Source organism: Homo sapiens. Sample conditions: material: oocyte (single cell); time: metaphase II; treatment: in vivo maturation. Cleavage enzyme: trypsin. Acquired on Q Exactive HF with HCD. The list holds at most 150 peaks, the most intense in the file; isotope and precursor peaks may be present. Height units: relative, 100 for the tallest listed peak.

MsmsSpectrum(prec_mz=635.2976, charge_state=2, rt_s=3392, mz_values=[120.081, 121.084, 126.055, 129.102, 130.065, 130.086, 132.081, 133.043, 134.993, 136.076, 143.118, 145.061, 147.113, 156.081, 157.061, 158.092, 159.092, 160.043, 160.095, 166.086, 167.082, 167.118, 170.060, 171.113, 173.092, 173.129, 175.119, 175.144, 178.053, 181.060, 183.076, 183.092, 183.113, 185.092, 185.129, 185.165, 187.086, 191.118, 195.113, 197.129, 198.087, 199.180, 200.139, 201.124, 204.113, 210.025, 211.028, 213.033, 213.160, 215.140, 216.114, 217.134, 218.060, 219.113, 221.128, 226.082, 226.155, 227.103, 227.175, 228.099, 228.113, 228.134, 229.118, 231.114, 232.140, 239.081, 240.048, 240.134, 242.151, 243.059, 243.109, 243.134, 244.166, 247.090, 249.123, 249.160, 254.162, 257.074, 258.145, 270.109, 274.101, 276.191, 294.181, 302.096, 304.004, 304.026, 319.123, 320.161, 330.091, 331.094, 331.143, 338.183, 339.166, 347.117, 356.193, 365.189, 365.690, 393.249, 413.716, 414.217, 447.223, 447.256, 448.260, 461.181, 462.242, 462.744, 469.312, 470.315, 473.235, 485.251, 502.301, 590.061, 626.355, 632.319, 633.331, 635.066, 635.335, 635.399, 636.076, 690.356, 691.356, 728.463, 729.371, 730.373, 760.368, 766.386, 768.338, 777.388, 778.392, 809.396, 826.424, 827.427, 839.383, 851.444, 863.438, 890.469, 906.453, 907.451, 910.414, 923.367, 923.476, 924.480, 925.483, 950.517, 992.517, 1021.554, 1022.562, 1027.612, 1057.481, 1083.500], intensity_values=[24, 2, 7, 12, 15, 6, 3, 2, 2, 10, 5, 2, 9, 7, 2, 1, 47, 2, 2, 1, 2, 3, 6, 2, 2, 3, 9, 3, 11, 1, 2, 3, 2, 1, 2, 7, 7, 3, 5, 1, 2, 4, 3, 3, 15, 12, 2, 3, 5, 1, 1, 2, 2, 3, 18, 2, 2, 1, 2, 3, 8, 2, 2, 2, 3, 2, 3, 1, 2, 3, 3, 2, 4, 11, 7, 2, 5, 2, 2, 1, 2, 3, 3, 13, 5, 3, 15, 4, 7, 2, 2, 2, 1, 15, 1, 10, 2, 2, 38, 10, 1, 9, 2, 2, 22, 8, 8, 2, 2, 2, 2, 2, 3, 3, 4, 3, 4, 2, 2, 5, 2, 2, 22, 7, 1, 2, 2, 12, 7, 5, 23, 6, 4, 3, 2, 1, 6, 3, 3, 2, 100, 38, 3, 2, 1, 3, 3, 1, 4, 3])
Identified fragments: F immonium (120.081), F immonium iso1 (121.084), C(cam) immonium (133.043), Y immonium (136.076), y_1-NH3 (158.092), W immonium (159.092), W immonium iso1 (160.095), int PP-CO (167.118), y_1 (175.119), int PP (195.113), a_2 (319.123), y_2 (338.183), b_2 (347.117), y_5^2 (365.189), y_5^2 iso1 (365.690), y_6^2 (413.716), y_6^2 iso1 (414.217), y_7^2 (462.242), y_7^2 iso1 (462.744), y_3 (485.251), y_4 (632.319), y_5 (729.371), y_5 iso1 (730.373), y_6-NH3 (809.396), y_6 (826.424), y_6 iso1 (827.427), y_7-NH3 (906.453), y_7-NH3 iso1 (907.451), y_7 (923.476), y_7 iso1 (924.480), y_7 iso2 (925.483), y_8 (1083.500)
Proposed sequence: WC[Carbamidomethyl]PPPFFYR
Probability correct: 0.99
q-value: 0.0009; Protein match: Y-box-binding protein 2 (YBX2, Q9Y2T7); Position in protein: 223-231; Protein's organism: Homo sapiens; Neutral mass: 1268.581 Da
Likely co-fragmented peptide: QNLDALLNQLK, 2+, precursor 635.36. Ions: y_1 (147.113), b_2 (243.109), b_3 (356.193), y_4 (502.301), y_6 (728.463), y_9 (1027.612)